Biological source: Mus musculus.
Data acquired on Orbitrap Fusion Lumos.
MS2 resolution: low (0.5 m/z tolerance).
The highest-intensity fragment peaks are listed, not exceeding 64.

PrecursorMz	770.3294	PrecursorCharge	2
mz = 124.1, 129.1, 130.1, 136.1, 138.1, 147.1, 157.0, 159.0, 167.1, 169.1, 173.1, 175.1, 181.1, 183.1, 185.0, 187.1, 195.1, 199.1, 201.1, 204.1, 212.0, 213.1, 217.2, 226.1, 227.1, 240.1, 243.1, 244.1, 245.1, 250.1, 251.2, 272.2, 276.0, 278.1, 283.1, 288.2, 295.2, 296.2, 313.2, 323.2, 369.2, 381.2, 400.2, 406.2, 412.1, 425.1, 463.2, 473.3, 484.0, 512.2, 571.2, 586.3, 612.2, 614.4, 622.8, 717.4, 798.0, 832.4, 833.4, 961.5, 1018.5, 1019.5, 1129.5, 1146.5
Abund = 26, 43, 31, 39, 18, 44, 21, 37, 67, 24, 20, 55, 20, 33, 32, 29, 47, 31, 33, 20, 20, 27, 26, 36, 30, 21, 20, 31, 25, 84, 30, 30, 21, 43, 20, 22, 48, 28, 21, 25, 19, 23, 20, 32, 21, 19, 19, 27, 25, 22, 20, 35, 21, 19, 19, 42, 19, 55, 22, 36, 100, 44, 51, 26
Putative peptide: ES(ph)PQGEDMLNAIR (very strong)
Elemental formula: C59H99N18O26PS
Calculated monoisotopic mass: 1538.6436 Da
Explained intensity: 26%
Source protein: Protein MTSS 1 (Mtss1, Q8R1S4)
Taxon: Mus musculus
Observed mass: 1538.644 Da
Peak assignments:
* 175.1 = y1
* 288.2 = y2
* 473.3 = y4
* 586.3 = y5
* 717.4 = y6
* 832.4 = y7
* 961.5 = y8
* 1018.5 = y9
* 1146.5 = y10
* 157.0 = y1-H2O
* 199.1 = b2-H3PO4
* 833.4 = y7 isotope
* 1019.5 = y9 isotope